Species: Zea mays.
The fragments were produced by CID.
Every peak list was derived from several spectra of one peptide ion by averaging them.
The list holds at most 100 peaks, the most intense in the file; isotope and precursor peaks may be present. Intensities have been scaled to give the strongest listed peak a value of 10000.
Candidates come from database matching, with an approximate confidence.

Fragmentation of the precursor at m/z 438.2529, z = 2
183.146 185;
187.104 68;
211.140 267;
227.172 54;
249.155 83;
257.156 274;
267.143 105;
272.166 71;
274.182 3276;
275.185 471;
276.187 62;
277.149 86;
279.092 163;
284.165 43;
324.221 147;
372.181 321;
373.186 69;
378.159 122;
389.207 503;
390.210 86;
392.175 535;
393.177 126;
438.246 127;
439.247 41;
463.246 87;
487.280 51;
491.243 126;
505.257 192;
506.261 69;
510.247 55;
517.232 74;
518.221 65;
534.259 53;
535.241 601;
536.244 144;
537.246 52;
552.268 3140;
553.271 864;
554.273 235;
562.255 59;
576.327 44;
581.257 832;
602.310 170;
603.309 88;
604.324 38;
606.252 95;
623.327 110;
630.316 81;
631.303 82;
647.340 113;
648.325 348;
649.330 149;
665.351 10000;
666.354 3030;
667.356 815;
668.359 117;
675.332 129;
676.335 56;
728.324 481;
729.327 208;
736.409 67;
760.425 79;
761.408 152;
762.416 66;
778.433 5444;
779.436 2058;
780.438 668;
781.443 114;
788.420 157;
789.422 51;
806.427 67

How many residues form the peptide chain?
Peptide length = 7 residues.

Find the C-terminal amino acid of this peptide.
R = arginine.

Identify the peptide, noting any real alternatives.
1. PIIYDVR (99%)

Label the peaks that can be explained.
665.351: y(5) | 778.433: y(6) | 274.182: y(2) | 552.268: y(4) | 666.354: y(5) isotope | 779.436: y(6) isotope | 553.271: y(4) isotope | 667.356: y(5) 2nd isotope | 780.438: y(6) 2nd isotope | 535.241: y(4)-NH3 | 392.175: internal IYD | 389.207: y(3) | 275.185: y(2) isotope | 648.325: y(5)-NH3 | 372.181: y(3)-NH3 | 257.156: y(2)-NH3 | 211.140: b(2) | 554.273: y(4) 2nd isotope | 505.257: internal IIYD | 183.146: a(2) | 602.310: b(5) | 279.092: internal YD | 761.408: y(6)-NH3 | 649.330: y(5)-NH3 isotope | 324.221: b(3) | 536.244: y(4)-NH3 isotope | 438.246: precursor(2+) | 393.177: internal IYD isotope | 491.243: internal IYDV | 378.159: internal YDV | 668.359: y(5) 3rd isotope | 781.443: y(6) 3rd isotope | 647.340: y(5)-H2O | 603.309: b(5) isotope | 277.149: internal IY | 390.210: y(3) isotope | 249.155: internal IY-CO | 760.425: y(6)-H2O | 506.261: internal IIYD isotope | 373.186: y(3)-NH3 isotope | 762.416: y(6)-NH3 isotope | 276.187: y(2) 2nd isotope | 227.172: internal II | 534.259: y(4)-H2O | 537.246: y(4)-NH3 2nd isotope | 487.280: b(4)

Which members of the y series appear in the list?
y2, y3, y4, y5 and y6.

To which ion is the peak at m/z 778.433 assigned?
The annotation at m/z 778.433 is y(6), which stands for the last 6 residues (IIYDVR), charge 1+.

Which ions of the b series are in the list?
b2, b3, b4 and b5.